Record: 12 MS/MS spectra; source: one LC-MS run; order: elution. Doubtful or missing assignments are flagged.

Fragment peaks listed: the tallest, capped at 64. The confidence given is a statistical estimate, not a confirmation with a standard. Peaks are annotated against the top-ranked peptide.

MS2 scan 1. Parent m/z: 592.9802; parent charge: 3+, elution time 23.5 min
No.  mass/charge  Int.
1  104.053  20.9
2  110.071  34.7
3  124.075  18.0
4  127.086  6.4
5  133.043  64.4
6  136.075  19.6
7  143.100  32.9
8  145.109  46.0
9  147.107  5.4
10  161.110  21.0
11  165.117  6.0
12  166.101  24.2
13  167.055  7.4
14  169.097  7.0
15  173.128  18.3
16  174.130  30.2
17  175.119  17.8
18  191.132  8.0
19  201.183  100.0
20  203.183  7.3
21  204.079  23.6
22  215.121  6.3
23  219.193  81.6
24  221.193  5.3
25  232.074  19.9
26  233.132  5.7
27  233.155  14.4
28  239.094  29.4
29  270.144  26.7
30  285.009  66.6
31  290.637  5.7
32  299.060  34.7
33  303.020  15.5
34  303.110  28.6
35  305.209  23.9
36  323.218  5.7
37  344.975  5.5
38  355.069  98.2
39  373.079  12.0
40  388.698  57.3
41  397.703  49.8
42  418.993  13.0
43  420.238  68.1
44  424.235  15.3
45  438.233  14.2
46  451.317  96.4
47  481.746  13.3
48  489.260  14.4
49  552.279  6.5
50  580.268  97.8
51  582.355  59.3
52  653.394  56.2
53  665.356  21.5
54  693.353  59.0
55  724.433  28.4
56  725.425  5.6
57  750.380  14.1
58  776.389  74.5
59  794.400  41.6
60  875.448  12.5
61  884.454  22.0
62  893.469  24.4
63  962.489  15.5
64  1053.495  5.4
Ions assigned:
104.053 Imm-M
133.043 Imm-C(cam)
303.110 int. C[+57.0215]AA
305.209 cleaved tag
420.238 b1
451.317 y1
552.279 a2
580.268 b2
582.355 y2
653.394 y3
665.356 a3
693.353 b3
724.433 y4
776.389 b4-H2O
794.400 b4
875.448 b5-H2O
884.454 y5
893.469 b5
1053.495 b6
Matches:
1) [+304.2054]-DC[+57.0215]ITVC[+57.0215]AAMK[+304.2054] (99%)
Modified residues: an iTRAQ 8-plex tag on the N-terminus, carbamidomethylation on C2, carbamidomethylation on C6 and an iTRAQ 8-plex tag on K10 | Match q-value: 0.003 | Protein: Beta globin (Q8JH87) | Residues: 108-117 | Residues whose order the peaks leave open: none

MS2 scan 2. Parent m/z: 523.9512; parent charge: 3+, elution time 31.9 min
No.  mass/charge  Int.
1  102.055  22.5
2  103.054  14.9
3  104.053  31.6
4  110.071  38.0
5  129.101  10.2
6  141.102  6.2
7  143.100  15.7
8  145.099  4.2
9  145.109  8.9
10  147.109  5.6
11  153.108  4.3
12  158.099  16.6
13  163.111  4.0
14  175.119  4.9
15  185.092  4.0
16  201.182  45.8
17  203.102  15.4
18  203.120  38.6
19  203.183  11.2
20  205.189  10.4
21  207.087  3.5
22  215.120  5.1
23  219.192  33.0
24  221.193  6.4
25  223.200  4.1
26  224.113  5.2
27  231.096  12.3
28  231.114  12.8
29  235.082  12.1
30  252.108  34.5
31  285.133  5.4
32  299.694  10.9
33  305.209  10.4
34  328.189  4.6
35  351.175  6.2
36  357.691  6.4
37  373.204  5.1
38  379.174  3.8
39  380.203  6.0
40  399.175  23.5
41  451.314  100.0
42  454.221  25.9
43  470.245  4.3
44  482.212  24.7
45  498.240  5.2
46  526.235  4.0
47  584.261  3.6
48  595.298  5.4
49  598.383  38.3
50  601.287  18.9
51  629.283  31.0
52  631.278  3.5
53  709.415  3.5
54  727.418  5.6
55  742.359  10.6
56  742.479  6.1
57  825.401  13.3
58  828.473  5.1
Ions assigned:
102.055 Imm-E
104.053 Imm-M
110.071 Imm-H
203.102 int. TE-CO
203.120 a2
224.113 int. NH-CO
231.096 int. TE
231.114 b2
252.108 int. NH
285.133 int. HF
299.694 y2^2
305.209 cleaved tag
351.175 int. VNH
399.175 int. NHF
451.314 y1
454.221 a4
482.212 b4
498.240 int. VNHF
598.383 y2
601.287 a5
629.283 b5
709.415 y3-H2O
727.418 y3
742.359 b6
825.401 b7-H2O
828.473 y4
Matches:
1) MVNHFITEFK[+304.2054] (99%)
Modified residues: an iTRAQ 8-plex tag on K10 | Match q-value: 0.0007 | Residues whose order the peaks leave open: M1-V2, N3-H4

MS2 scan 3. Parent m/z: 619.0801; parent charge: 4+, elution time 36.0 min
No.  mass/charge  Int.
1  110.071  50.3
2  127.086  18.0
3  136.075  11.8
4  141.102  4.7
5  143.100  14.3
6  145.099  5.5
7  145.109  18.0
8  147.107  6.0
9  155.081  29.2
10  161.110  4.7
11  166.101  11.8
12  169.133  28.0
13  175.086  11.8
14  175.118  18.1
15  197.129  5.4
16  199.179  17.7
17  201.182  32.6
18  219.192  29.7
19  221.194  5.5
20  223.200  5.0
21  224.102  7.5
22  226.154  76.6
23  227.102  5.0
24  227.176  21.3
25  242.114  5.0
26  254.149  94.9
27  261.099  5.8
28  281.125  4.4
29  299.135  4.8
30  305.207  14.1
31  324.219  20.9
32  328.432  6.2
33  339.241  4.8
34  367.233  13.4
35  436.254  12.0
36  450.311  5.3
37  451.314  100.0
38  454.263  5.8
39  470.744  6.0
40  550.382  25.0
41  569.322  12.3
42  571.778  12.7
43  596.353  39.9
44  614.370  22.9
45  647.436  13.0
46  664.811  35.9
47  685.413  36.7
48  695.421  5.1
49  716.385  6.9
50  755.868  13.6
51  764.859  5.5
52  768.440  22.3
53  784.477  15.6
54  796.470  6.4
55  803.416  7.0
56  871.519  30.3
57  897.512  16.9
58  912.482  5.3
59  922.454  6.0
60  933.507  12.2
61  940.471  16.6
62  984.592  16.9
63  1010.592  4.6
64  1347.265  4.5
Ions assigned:
110.071 Imm-H
136.075 Imm-Y
224.102 int. SPG-H2O
242.114 int. SPG
254.149 int. GPV
305.207 cleaved tag
324.219 y3^2
451.314 y1
470.744 b5^2
550.382 y2
569.322 b2
571.778 b6^2
647.436 y3
664.811 b8^2
716.385 b3
755.868 b10-H2O^2
764.859 b10^2
803.416 b4
912.482 a5
922.454 b5-H2O
940.471 b5
Matches:
1) [+304.2054]-TYFSHW[+15.9949]ADLSPGSGPVK[+304.2054] (85%)
2) none of these (15%)
Modified residues: an iTRAQ 8-plex tag on the N-terminus, oxidation on W6 and an iTRAQ 8-plex tag on K17 | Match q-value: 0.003 | Protein: Hemoglobin subunit alpha (Q8JH84) | Residues: 42-58 | Residues whose order the peaks leave open: T1-Y2, A7-D8, L9-S10, P11-G14

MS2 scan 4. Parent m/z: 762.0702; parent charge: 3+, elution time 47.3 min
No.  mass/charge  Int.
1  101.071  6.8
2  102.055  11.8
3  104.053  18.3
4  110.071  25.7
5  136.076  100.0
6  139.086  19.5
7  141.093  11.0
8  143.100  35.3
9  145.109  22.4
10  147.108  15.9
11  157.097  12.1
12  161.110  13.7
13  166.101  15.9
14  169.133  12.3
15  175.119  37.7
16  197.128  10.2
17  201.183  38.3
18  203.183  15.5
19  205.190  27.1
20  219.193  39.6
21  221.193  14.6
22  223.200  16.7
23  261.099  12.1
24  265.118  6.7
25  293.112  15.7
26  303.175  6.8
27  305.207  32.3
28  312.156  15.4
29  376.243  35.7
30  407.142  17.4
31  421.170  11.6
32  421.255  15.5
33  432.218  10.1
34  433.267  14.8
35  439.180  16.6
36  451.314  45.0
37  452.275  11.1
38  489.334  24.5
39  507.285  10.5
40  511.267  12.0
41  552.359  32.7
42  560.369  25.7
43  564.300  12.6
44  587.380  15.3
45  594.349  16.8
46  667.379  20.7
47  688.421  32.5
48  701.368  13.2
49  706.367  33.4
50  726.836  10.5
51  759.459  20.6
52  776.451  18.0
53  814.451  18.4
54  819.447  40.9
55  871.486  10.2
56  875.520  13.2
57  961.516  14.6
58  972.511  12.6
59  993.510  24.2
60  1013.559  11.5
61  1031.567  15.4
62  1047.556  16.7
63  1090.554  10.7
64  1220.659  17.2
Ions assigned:
102.055 Imm-E
104.053 Imm-M
407.142 y3
564.300 b3
706.367 b5
819.447 b6
993.510 y6
1047.556 b8
Matches:
1) [+304.2054]-SGDAAIVEMIPGK[+304.2054]PMC[+57.0215] (35%)
2) [+304.2054]-VC[+57.0215]HLGDQLEGVNTPRQR via the M+1 peak (25%)
3) none of these (40%)
More than one sequence is compatible with the scan.

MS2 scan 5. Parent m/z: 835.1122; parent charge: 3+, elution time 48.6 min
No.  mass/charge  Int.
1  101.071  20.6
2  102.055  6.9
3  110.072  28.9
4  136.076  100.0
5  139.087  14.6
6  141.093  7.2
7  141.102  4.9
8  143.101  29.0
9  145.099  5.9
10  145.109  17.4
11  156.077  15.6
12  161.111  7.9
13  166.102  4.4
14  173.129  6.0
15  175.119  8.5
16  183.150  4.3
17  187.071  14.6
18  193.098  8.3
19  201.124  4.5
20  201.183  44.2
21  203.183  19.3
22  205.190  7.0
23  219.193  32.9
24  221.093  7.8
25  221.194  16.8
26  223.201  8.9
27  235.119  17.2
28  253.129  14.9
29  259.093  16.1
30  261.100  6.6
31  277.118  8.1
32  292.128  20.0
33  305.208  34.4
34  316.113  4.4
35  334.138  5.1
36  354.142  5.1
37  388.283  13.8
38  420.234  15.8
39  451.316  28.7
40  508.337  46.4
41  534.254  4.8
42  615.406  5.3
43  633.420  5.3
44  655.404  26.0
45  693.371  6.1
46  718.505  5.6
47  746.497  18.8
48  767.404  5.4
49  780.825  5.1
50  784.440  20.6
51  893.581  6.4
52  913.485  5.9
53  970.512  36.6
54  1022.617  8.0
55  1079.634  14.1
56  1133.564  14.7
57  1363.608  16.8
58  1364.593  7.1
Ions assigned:
101.071 Imm-Q
102.055 Imm-E
136.076 Imm-Y
305.208 cleaved tag
316.113 int. GEE
334.138 int. FEG
451.316 y1
508.337 y2
615.406 b3-H2O
633.420 b3
655.404 y3
718.505 a4
746.497 b4
767.404 b10^2
784.440 y4
893.581 b5
913.485 y5
970.512 y6
1022.617 b6
1079.634 b7
1133.564 y7
Matches:
1) K[+304.2054]ISLFEGYQYGEEFGK[+304.2054] (95%)
Modified residues: an iTRAQ 8-plex tag on K1 and an iTRAQ 8-plex tag on K16 | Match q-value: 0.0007 | Protein: glutathione transferase (gstT, G8XRK0) | Residues: 17-32 | Residues whose order the peaks leave open: K1-S3, Y8-Q9

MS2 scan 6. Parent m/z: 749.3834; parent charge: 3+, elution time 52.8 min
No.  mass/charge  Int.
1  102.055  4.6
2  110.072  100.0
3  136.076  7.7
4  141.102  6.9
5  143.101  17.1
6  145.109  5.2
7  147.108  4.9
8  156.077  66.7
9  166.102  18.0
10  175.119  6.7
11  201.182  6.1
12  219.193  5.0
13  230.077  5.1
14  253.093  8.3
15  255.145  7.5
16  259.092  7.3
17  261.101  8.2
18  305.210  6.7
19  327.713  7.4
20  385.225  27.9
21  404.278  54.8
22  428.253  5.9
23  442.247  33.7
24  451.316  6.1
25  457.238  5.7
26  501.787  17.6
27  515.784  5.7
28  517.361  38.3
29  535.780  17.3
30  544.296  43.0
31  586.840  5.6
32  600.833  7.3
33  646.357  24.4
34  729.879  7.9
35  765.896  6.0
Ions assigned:
102.055 Imm-E
110.072 Imm-H
156.077 y1
230.077 int. DN
253.093 int. HD
255.145 y2
259.092 int. EE
305.210 cleaved tag
327.713 b3^2
385.225 b4^2
404.278 b1
442.247 b5^2
457.238 y4
515.784 b6^2
517.361 b2
535.780 b7-NH3^2
544.296 b7^2
600.833 b8^2
729.879 b10^2
Matches:
1) [+304.2054]-VIHDNFGIEEALM[+15.9949]TTVH (99%)
Modified residues: an iTRAQ 8-plex tag on the N-terminus and oxidation on M13 | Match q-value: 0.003 | Residues whose order the peaks leave open: A11-M13

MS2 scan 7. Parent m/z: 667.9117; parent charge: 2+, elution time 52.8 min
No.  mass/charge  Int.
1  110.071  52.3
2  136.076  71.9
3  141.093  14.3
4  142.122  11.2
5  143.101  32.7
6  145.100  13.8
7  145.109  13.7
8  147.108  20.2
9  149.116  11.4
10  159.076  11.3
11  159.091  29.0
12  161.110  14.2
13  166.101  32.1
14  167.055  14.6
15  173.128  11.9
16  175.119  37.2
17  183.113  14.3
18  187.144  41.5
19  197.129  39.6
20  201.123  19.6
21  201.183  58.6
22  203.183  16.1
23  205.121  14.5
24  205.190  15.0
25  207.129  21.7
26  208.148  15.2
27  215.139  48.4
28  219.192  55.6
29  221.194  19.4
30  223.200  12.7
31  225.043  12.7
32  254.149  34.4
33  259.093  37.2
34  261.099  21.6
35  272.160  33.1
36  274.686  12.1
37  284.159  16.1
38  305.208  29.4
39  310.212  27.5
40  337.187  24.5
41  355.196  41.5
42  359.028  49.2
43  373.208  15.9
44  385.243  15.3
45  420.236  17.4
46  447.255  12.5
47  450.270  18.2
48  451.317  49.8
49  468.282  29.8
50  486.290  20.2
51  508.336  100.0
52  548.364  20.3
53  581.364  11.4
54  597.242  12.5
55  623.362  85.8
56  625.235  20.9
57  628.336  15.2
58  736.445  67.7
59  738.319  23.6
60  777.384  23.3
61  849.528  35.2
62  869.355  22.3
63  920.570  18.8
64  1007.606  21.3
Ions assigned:
187.144 a2
197.129 b2-H2O
215.139 b2
254.149 int. LSA-H2O
272.160 int. LSA
310.212 b3-H2O
373.208 int. TLSA
385.243 int. LSAL
451.317 y1
468.282 b5-H2O
486.290 b5
508.336 y2
581.364 b6-H2O
623.362 y3
736.445 y4
849.528 y5
920.570 y6
1007.606 y7
Matches:
1) LTLSALLDGK[+304.2054] (95%)
Modified residues: an iTRAQ 8-plex tag on K10 | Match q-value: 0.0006 | Protein: Non-selective voltage-gated ion channel VDAC1 (VDAC1, R9RIF4) | Residues: 257-266 | Residues whose order the peaks leave open: L1-T2

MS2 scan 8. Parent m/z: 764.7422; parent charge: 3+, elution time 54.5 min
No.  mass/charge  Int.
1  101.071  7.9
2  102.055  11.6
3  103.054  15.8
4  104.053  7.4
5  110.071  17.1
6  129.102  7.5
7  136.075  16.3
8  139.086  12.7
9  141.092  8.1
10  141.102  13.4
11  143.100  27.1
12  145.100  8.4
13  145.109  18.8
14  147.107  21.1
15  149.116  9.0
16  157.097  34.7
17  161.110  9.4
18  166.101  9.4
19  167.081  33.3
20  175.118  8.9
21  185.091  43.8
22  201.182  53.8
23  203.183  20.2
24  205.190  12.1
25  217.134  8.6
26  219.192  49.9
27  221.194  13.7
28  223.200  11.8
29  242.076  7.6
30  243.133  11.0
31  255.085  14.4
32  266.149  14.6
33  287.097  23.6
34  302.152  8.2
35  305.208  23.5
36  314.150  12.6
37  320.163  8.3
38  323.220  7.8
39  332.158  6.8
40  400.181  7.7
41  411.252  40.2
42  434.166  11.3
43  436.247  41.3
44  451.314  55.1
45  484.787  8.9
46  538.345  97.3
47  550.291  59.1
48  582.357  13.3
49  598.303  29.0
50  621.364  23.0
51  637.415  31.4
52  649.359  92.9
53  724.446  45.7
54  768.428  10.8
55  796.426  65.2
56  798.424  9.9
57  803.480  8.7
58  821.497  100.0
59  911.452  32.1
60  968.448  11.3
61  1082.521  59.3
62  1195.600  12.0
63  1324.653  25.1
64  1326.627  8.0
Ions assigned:
102.055 Imm-E
104.053 Imm-M
157.097 int. PS-CO
167.081 int. PS-H2O
185.091 int. PS
243.133 int. LE
287.097 int. N[+0.9840]GN
305.208 cleaved tag
314.150 int. FPS-H2O
332.158 int. FPS
400.181 int. N[+0.9840]GNL
411.252 y5^2
434.166 int. FN[+0.9840]GN
436.247 b1
451.314 y1
484.787 y6^2
538.345 y2
550.291 b2
621.364 a3
637.415 y3
649.359 b3
724.446 y4
768.428 a4
796.426 b4
803.480 y5-H2O
821.497 y5
911.452 b5
1082.521 b7
1195.600 b8
Matches:
1) [+304.2054]-MNVFN[+0.9840]GNLEFPSVSK[+304.2054] (98%)
Modified residues: an iTRAQ 8-plex tag on the N-terminus, deamidation on N5 and an iTRAQ 8-plex tag on K15 | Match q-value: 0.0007 | Protein: Junctional adhesion molecule A (F11R, A0A1B1SPH8) | Residues: 182-196 | Residues whose order the peaks leave open: G6-N7

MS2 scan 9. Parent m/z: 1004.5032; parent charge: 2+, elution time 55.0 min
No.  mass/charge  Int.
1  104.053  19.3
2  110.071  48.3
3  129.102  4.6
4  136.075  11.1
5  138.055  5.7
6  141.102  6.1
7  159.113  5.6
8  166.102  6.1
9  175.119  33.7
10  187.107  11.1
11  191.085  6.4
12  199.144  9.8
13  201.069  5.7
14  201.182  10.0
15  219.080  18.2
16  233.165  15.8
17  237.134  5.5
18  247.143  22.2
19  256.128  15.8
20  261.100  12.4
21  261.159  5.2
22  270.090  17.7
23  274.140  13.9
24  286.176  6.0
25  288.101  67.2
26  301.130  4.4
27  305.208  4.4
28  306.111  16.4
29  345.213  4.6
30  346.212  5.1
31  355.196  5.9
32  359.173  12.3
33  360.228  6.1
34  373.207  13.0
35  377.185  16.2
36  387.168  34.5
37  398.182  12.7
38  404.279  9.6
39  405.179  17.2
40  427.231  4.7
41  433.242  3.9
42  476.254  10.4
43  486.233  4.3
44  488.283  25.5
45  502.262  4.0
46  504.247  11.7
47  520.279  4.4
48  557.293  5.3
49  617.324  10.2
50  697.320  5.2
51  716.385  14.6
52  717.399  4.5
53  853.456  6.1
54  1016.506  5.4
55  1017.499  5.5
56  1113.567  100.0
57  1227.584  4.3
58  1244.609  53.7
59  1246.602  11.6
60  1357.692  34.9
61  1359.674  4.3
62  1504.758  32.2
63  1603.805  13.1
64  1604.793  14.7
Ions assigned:
104.053 Imm-M
110.071 Imm-H
136.075 Imm-Y
159.113 int. SV-CO
175.119 y1
187.107 int. SV
191.085 a2
199.144 int. VV
201.069 b2-H2O
219.080 b2
233.165 int. FI-CO
237.134 int. HV
247.143 int. VF
256.128 int. SSV-H2O
261.159 int. FI
274.140 int. SSV
286.176 int. SVV
288.101 b3-H2O
301.130 int. YH
306.111 b3
346.212 int. VVF
360.228 int. VFI
373.207 int. SSVV
377.185 a4
387.168 b4-H2O
398.182 int. PYH
405.179 b4
433.242 int. SVVF
476.254 a5
486.233 b5-H2O
488.283 y4
504.247 b5
557.293 y9^2
617.324 y5
716.385 y6
853.456 y7
1016.506 y8
1113.567 y9
1227.584 y10-NH3
1244.609 y10
1357.692 y11
1504.758 y12
1603.805 y13
Matches:
1) MSSVVFIMPYHVEALER (99%)
Modified residues: none | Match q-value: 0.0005 | Protein: Serpin H1 (A0A8F1D577) | Residues: 249-265 | Residues whose order the peaks leave open: M1-S2, A14-E16

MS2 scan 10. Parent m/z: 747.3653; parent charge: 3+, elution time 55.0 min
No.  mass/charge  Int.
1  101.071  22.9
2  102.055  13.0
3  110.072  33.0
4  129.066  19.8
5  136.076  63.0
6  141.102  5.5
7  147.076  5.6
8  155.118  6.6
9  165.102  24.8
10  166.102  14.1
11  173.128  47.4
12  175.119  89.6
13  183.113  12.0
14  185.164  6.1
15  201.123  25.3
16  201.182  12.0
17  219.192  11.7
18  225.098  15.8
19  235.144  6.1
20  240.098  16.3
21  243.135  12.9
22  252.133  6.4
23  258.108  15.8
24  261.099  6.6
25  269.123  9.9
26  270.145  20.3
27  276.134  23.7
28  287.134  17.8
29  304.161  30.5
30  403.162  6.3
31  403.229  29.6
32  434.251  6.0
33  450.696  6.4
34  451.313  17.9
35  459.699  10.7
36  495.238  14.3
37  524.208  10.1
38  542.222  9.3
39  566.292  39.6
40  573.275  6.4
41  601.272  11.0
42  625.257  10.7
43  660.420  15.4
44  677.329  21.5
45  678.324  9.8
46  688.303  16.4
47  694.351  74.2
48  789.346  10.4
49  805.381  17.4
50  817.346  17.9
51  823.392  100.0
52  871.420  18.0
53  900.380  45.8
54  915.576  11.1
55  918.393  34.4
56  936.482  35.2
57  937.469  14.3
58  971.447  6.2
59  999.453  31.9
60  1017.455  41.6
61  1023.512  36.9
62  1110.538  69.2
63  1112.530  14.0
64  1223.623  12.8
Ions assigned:
101.071 Imm-Q
102.055 Imm-E
110.072 Imm-H
136.076 Imm-Y
173.128 int. TV-CO
175.119 y1
183.113 int. TV-H2O
201.123 int. TV
225.098 int. SH
240.098 int. EQ-H2O
243.135 int. LE
258.108 int. EQ
276.134 b2
287.134 y2-NH3
304.161 y2
403.229 y3
450.696 b8-H2O^2
459.699 b8^2
566.292 y4
573.275 a5
601.272 b5
677.329 y5-NH3
688.303 b6
694.351 y5
789.346 a7
805.381 y6-H2O
817.346 b7
823.392 y6
900.380 b8-H2O
918.393 b8
936.482 y7
999.453 b9-H2O
1017.455 b9
1023.512 y8
1110.538 y9
1112.530 b10-H2O
1223.623 y10
Matches:
1) FQTSHSETVLSSLEQYVER (99%)
Modified residues: none | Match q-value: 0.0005 | Protein: Endoplasmin (Hsp90, D2KQI8) | Residues: 513-531 | Residues whose order the peaks leave open: F1-Q2, T3-H5

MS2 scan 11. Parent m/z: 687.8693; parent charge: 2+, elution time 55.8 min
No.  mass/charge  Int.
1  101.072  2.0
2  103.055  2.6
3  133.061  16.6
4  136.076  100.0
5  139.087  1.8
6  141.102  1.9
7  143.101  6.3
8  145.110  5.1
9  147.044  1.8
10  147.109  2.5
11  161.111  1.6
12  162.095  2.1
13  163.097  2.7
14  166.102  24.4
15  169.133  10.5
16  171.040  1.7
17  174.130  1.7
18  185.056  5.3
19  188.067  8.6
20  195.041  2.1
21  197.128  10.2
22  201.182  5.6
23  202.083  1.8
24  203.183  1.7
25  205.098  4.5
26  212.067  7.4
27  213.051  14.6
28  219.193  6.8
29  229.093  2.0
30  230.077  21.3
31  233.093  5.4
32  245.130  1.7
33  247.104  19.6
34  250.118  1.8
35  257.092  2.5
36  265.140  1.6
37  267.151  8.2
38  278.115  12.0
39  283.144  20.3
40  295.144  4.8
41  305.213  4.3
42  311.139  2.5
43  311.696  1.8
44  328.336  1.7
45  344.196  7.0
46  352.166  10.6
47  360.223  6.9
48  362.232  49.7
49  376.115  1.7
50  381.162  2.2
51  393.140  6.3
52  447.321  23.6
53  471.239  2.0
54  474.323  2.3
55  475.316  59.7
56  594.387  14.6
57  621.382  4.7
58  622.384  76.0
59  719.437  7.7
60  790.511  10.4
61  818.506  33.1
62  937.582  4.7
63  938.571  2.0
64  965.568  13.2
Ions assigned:
133.061 y1
136.076 Imm-Y
169.133 int. PV-CO
197.128 int. PV
229.093 y2-H2O
230.077 y2-NH3
245.130 int. FP
247.104 y2
250.118 int. YN-CO
278.115 int. YN
283.144 int. FY-CO
305.213 cleaved tag
311.139 int. FY
344.196 int. FPV
362.232 b1
393.140 y3-NH3
447.321 a2
475.316 b2
594.387 a3
622.384 b3
719.437 b4
790.511 a5
818.506 b5
937.582 a6
965.568 b6
Matches:
1) [+304.2054]-GIFPVFYNN (99%)
Modified residues: an iTRAQ 8-plex tag on the N-terminus | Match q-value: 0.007 | Protein: Pyruvate kinase (PK-like, A0A126FC30) | Residues: 469-477 | Residues whose order the peaks leave open: none

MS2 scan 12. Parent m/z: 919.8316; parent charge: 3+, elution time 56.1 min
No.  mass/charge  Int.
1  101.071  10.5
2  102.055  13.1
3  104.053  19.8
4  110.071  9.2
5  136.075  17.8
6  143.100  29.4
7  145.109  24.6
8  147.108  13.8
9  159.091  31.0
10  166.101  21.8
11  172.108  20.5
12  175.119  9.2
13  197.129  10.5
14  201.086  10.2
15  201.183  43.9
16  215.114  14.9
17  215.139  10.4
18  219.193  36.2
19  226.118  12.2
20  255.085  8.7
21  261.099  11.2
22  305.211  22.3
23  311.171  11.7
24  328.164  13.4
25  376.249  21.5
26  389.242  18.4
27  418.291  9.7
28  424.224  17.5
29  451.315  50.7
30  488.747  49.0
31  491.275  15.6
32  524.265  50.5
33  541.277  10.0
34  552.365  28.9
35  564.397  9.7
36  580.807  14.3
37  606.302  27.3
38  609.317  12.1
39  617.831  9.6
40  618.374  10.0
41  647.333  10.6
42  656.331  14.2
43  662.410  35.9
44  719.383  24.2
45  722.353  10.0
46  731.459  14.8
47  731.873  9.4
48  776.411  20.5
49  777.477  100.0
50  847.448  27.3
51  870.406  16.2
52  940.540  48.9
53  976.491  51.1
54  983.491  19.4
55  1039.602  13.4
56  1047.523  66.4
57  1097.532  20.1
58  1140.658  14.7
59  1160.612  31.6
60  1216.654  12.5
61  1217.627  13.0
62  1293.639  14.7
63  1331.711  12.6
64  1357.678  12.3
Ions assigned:
102.055 Imm-E
159.091 Imm-W
305.211 cleaved tag
451.315 y1
662.410 y3
870.406 b5
983.491 b6
1097.532 b8
Matches:
1) [+304.2054]-FSDSEIGGITIAWVAENPNK[+304.2054] via the M+1 peak (60%)
2) none of these (40%)

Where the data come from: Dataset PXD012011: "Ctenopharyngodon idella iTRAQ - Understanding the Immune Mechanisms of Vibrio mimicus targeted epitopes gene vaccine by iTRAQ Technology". Taxon: Ctenopharyngodon idella. Proteins were digested with trypsin. Spectra from Q Exactive.